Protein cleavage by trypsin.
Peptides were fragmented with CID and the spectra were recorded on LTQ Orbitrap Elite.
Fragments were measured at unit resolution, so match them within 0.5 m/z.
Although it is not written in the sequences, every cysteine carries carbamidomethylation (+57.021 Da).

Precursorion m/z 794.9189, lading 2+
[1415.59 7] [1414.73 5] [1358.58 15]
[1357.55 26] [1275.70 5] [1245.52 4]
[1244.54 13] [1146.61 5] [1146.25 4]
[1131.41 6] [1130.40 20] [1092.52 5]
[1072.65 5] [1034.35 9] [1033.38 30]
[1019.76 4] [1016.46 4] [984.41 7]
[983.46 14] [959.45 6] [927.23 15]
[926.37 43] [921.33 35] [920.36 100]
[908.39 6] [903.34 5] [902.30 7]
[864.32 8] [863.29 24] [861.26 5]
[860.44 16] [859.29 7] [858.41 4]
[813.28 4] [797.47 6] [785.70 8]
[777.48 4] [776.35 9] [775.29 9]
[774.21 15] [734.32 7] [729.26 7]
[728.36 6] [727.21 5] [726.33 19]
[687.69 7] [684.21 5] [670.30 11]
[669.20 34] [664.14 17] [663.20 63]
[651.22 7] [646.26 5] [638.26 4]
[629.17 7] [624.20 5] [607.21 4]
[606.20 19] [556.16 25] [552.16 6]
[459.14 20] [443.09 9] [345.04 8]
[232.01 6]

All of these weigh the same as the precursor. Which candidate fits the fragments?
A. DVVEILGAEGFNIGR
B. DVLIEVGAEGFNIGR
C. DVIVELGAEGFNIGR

A, namely DVVEILGAEGFNIGR.

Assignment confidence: secure
Peak labels: 232.01 y2, 345.04 y3, 459.14 y4, 606.20 y5, 663.20 y6, 863.29 y8, 920.36 y9, 1033.38 y10, 1146.61 y11, 638.26 y12++, 687.69 y13++, 443.09 b4, 556.16 b5, 669.20 b6, 726.33 b7, 926.37 b9, 983.46 b10, 1130.40 b11, 1244.54 b12, 1357.55 b13, 1414.73 b14, 646.26 y6-NH3, 774.21 y7-H2O, 902.30 y9-H2O, 1016.46 y10-NH3, 651.22 b6-H2O, 908.39 b9-H2O, 607.21 y5 isotope, 664.14 y6 isotope, 670.30 b6 isotope, 727.21 b7 isotope, 864.32 y8 isotope, 921.33 y9 isotope, 927.23 b9 isotope, 984.41 b10 isotope, 1034.35 y10 isotope, 1131.41 b11 isotope, 1245.52 b12 isotope, 1358.58 b13 isotope